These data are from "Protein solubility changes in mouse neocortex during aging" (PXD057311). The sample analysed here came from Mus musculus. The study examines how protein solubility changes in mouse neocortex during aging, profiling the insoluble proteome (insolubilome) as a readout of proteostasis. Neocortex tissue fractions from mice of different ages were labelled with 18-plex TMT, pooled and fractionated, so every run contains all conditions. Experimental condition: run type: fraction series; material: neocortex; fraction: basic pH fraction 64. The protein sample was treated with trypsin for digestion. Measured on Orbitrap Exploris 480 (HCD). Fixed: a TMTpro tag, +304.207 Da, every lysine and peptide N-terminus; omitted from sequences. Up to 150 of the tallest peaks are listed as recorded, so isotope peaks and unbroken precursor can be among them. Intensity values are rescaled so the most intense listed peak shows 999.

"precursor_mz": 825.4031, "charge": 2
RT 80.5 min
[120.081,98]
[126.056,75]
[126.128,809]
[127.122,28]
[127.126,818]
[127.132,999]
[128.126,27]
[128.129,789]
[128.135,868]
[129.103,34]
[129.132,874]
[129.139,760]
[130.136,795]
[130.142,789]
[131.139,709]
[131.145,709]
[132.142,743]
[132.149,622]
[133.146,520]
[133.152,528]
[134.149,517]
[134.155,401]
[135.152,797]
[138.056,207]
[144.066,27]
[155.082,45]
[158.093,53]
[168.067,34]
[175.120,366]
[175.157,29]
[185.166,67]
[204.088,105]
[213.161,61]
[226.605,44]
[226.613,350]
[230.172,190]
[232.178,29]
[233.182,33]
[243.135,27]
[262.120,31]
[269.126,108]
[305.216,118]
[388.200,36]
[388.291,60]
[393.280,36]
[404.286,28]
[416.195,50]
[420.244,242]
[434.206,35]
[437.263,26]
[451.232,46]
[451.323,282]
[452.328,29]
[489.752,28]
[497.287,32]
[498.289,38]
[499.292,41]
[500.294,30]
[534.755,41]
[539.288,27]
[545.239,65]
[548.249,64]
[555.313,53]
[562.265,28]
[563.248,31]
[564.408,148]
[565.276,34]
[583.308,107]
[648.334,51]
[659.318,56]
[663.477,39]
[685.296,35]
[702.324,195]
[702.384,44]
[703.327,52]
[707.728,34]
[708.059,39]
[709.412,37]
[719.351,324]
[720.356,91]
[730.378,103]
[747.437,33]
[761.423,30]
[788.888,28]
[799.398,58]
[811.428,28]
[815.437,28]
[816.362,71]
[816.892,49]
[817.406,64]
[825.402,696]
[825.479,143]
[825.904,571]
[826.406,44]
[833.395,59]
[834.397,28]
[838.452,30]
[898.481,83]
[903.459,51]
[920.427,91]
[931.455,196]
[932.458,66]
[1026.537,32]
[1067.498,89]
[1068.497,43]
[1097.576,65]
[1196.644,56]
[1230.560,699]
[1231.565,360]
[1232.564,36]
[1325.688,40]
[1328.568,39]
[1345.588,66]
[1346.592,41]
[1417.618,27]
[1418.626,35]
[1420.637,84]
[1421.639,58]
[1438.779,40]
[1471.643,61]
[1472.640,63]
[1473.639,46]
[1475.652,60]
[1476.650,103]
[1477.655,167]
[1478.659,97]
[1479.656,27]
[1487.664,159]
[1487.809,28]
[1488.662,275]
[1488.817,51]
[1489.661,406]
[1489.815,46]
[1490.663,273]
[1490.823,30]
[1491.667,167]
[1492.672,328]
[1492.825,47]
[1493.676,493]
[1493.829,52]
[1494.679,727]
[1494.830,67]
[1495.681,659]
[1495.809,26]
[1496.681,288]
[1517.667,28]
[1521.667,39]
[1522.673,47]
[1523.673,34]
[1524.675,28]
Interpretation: DYFSNPGNFER
Certainty: very strong, 99%
PTMs: only the fixed ones; Monoisotopic mass: 1648.7806 Da; Precursor mass error: +6.7 ppm; Backbone bonds with an ion: 8 of 10; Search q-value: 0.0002; Organism: Mus musculus; Precursor neutral mass: 1648.792 Da; Residues the ladder does not order: P6-G7, F9-E10
Ion assignments: 120.081 immonium F; 126.128 reporter ion; 127.122 reporter ion; 127.126 reporter ion; 127.132 reporter ion; 128.126 reporter ion; 128.129 reporter ion; 128.135 reporter ion; 129.132 reporter ion; 129.139 reporter ion; 130.136 reporter ion; 130.142 reporter ion; 131.139 reporter ion; 131.145 reporter ion; 132.142 reporter ion; 132.149 reporter ion; 133.146 reporter ion; 133.152 reporter ion; 134.149 reporter ion; 134.155 reporter ion; 135.152 reporter ion; 158.093 y1-17; 175.120 y1; 269.126 int NPG; 305.216 tag ion; 416.195 int PGNF; 420.244 b1; 434.206 y3-17; 451.232 y3; 545.239 int PGNFE; 548.249 y4-17; 555.313 a2; 565.276 y4; 583.308 b2; 702.324 y6-17; 702.384 a3; 703.327 y6-17 13C; 719.351 y6; 720.356 y6 13C; 730.378 b3; 799.398 b4-18; 816.362 y7-17; 816.892 parent-17^2+; 817.406 b4; 825.402 parent^2+; 825.904 parent^2+ 13C; 826.406 parent^2+ 13C2; 833.395 y7; 834.397 y7 13C; 903.459 a5; 920.427 y8; 931.455 b5; 932.458 b5 13C; 1067.498 y9; 1068.497 y9 13C; 1230.560 y10; 1231.565 y10 13C; 1232.564 y10 13C2